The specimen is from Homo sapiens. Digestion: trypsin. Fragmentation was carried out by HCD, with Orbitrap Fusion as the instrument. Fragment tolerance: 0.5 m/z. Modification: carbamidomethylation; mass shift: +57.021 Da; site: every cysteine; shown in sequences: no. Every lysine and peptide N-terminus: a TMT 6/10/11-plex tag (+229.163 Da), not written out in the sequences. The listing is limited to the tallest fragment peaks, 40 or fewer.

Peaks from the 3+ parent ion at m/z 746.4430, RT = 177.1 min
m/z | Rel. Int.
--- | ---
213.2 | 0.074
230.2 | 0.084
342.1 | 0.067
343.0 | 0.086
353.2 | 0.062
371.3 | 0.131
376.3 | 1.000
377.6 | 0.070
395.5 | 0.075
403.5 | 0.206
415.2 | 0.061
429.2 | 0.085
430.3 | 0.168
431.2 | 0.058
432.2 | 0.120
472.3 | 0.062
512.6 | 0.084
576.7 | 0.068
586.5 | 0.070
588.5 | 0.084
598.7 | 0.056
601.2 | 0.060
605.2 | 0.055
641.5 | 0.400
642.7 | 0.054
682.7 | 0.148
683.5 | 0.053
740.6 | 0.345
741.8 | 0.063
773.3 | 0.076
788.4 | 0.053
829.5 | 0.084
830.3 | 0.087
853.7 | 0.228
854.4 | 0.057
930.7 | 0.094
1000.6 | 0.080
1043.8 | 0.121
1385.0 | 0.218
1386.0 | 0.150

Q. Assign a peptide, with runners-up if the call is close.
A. GILQVLPDEITFPLSPLR
Confidence: 99%
Competing matches: -

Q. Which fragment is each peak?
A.
641.5 → b4
853.7 → b6
1385.0 → y12
1386.0 → y12 13C
682.7 → y6
1043.8 → y9
930.7 → y8
829.5 → y7
342.1 → y6++
472.3 → y4
683.5 → y6 13C

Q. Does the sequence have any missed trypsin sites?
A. No site was missed.